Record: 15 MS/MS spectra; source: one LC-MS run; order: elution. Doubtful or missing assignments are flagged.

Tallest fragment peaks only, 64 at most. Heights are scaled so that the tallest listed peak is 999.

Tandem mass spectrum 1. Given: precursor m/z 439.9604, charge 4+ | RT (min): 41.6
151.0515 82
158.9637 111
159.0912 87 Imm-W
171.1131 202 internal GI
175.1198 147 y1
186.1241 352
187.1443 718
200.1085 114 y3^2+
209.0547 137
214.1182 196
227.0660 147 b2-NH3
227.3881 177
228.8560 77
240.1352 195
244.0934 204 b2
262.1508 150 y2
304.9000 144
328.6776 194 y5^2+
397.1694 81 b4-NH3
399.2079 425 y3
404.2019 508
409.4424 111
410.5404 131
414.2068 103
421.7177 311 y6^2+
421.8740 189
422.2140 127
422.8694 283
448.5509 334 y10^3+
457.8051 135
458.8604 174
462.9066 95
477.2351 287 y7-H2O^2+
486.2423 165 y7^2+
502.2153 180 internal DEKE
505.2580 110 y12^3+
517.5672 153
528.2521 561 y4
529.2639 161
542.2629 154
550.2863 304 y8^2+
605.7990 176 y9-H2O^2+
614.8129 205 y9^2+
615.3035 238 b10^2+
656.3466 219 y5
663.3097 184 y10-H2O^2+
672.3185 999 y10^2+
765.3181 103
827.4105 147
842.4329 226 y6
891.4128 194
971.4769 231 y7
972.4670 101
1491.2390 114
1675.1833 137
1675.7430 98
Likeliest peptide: DQGIDEKEWKEHSR
Assignment confidence: 99%
Share of listed intensity explained: 55%

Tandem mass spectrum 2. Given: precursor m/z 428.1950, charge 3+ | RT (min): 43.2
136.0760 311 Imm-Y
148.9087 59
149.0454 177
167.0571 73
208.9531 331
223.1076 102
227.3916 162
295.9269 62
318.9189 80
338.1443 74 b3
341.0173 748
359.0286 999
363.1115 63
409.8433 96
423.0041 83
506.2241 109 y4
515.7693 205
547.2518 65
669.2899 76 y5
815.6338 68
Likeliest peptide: AHELYYSRDE
Assignment confidence: 90%
Share of listed intensity explained: 14%

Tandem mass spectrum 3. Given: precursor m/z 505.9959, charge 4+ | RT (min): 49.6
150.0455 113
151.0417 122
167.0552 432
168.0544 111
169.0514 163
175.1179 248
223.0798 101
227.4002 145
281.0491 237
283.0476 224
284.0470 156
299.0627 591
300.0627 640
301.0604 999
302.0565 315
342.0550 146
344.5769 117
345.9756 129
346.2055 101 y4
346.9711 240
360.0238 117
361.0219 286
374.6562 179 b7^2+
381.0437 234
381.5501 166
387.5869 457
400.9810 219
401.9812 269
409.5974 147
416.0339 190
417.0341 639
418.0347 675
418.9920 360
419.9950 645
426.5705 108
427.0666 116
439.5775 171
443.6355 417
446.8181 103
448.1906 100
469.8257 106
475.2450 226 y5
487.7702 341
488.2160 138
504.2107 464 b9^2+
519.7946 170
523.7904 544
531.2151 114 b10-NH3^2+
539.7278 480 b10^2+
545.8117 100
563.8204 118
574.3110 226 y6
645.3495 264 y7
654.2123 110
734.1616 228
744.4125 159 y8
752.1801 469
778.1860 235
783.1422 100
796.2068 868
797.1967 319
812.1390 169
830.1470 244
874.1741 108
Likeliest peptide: NHGHSTNMQAAQVAVEAGAK
Assignment confidence: 90%
Share of listed intensity explained: 13%

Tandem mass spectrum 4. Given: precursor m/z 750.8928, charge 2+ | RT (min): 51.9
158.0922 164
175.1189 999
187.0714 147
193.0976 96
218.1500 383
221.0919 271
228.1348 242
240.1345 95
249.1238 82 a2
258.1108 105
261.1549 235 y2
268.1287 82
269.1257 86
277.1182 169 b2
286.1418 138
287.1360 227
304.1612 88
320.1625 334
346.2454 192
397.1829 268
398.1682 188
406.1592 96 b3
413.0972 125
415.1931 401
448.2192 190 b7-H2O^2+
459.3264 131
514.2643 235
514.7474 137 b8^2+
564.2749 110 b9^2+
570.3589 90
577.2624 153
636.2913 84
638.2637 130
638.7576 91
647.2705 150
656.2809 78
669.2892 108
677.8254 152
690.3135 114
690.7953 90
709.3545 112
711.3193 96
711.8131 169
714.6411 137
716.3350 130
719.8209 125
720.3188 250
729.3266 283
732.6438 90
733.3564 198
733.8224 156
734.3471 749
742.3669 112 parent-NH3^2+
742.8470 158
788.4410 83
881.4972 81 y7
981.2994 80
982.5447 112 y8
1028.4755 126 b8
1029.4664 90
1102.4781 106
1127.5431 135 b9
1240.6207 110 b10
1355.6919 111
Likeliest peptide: FEELTHRDVINK
Assignment confidence: 99%
Share of listed intensity explained: 15%

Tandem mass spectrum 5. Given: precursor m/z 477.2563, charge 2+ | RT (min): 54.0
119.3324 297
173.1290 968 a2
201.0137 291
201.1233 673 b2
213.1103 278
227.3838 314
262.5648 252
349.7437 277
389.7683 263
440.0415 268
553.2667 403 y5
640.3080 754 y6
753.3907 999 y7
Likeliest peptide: TVLSYGTGR
Assignment confidence: 90%
Share of listed intensity explained: 63%

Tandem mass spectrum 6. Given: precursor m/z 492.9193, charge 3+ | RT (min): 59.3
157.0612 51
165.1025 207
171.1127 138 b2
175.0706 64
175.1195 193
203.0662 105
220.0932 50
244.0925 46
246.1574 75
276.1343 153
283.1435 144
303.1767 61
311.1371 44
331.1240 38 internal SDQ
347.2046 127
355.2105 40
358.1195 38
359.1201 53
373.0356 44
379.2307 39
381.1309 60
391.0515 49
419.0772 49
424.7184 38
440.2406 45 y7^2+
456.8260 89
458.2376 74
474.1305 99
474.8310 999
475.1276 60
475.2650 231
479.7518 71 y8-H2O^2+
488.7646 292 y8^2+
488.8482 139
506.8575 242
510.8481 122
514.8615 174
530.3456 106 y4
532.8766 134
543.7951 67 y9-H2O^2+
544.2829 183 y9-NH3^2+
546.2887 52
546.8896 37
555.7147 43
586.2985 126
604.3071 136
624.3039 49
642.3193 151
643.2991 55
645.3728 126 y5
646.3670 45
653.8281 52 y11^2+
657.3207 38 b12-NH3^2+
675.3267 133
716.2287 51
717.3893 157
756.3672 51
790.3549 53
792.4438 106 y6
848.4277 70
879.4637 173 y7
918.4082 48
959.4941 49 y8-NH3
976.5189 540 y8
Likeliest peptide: GLSDQPSFDQVRK
Assignment confidence: 99%
Share of listed intensity explained: 27%

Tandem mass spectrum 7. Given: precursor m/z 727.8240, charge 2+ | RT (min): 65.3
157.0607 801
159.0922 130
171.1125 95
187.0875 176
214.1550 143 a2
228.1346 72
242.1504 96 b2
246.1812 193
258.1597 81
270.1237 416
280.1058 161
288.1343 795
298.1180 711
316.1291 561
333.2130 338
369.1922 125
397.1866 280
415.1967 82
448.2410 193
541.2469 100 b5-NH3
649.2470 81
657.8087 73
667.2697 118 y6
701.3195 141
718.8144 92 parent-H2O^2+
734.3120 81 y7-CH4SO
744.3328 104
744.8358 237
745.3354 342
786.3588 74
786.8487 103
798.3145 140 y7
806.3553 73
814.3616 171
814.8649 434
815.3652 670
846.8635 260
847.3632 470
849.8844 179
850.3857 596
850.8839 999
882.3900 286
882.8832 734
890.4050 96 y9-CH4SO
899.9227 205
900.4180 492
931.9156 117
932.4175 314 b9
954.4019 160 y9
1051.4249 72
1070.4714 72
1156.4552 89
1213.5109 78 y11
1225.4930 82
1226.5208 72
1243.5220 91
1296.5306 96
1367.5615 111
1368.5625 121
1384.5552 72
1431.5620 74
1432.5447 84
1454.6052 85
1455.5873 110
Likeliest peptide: QLMQGVMSGDM[+15.9949]NK
Assignment confidence: 80%
Competing matches: QLMQGVM[+15.9949]SGDMNK, probability 10%

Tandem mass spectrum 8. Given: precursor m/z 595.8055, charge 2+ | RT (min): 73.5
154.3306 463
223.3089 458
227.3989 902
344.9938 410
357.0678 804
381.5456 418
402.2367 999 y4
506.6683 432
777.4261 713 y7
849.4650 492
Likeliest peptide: EGQVFIDPTGK
Assignment confidence: 60%

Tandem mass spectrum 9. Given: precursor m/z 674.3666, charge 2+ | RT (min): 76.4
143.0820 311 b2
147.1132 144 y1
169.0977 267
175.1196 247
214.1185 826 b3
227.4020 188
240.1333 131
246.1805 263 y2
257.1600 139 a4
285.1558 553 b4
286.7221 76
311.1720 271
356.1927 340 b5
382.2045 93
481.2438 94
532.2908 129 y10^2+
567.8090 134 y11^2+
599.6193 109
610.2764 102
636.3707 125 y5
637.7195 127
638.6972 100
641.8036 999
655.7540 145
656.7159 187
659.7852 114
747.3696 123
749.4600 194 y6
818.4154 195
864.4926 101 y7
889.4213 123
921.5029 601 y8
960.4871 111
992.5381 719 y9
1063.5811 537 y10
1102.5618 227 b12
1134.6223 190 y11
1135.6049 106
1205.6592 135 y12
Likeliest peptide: AAAAAAGDIFKDVK
Assignment confidence: 99%
Share of listed intensity explained: 59%

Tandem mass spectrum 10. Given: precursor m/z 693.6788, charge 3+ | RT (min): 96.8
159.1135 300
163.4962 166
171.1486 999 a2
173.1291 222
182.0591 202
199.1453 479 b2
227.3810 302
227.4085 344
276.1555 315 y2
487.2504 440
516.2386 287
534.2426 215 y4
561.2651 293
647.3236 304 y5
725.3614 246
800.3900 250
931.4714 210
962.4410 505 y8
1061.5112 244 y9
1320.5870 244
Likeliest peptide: VVFGENIGTTVSNNIEEKE
Assignment confidence: 90%
Share of listed intensity explained: 47%

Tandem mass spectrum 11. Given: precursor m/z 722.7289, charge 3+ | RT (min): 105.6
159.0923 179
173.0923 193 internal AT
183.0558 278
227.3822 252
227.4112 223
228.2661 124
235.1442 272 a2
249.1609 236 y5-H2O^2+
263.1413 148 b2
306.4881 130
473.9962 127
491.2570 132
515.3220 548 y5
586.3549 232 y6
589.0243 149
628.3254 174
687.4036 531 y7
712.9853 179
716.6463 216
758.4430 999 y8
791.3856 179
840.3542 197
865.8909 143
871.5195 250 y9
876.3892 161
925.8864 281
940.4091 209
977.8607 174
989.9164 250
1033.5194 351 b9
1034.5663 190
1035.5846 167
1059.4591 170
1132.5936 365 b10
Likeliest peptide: YVEIKDGDLVYIATAPSIAK
Assignment confidence: 90%
Share of listed intensity explained: 49%

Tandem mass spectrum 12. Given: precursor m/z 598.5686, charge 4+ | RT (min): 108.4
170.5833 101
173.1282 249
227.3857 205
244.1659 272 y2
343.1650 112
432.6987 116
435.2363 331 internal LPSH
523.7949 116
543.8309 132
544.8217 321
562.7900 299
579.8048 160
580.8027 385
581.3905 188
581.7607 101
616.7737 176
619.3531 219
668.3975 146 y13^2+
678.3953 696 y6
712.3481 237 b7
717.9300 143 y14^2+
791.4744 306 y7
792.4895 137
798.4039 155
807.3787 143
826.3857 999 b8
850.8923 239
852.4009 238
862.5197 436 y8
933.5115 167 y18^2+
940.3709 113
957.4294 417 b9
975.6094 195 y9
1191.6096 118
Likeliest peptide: LAHGFADNMVTSTALALPSHIPK
Assignment confidence: 90%
Share of listed intensity explained: 52%

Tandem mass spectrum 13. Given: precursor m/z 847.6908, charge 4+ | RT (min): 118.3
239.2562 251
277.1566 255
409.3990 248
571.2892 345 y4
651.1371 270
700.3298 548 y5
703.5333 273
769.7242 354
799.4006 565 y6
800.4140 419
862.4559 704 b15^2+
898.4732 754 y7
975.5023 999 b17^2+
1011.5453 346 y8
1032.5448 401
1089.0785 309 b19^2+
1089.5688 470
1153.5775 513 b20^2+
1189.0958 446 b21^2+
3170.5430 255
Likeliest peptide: LEGSLTRLPERDEINPEINEALVVEFYNK
Assignment confidence: 90%
Share of listed intensity explained: 63%

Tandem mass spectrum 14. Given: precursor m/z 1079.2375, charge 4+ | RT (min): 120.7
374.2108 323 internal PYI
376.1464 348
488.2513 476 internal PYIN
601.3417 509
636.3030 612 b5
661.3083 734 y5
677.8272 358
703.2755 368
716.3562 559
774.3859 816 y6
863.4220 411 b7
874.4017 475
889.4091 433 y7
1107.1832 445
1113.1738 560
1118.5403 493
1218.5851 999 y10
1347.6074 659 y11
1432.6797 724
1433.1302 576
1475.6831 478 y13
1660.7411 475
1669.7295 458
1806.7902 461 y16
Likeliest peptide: FDPYINIDPGTMSPYQHGEVFVTDDGAETDLDLGHYER
Assignment confidence: 60%

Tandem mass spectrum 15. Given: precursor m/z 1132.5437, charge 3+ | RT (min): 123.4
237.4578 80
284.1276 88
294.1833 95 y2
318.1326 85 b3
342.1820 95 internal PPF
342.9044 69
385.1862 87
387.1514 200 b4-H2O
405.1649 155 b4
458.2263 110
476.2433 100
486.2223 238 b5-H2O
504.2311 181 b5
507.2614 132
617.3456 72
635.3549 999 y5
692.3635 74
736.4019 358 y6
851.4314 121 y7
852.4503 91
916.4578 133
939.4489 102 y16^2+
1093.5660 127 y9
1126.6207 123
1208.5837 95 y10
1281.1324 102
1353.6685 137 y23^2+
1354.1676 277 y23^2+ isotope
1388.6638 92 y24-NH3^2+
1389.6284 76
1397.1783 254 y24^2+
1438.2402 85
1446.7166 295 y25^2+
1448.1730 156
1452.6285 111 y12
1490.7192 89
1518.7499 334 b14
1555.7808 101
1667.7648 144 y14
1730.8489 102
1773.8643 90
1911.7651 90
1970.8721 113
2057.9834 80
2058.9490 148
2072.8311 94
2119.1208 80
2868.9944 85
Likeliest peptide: TTDSVVSPVERFEAPISQDEDELDTPPFFK
Assignment confidence: 90%
Share of listed intensity explained: 63%

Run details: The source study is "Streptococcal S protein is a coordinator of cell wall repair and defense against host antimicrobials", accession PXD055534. Species: Streptococcus pneumoniae D39. Cells grown in C+Y to OD600 0.2, detergent lysis and sonication, GFP-Trap pull-down; on-bead miST digestion (deoxycholate, chloroacetamide, Trypsin/LysC), SCX desalting; LC-MS/MS on Orbitrap Exploris 480. Sample details: strain: D39; material: cell lysate; medium: C+Y medium; time: exponential phase (OD600 0.2); extract: GFP-Trap pull-down. Enzymatic digestion was performed using trypsin. Instrument of acquisition: Orbitrap Exploris 480.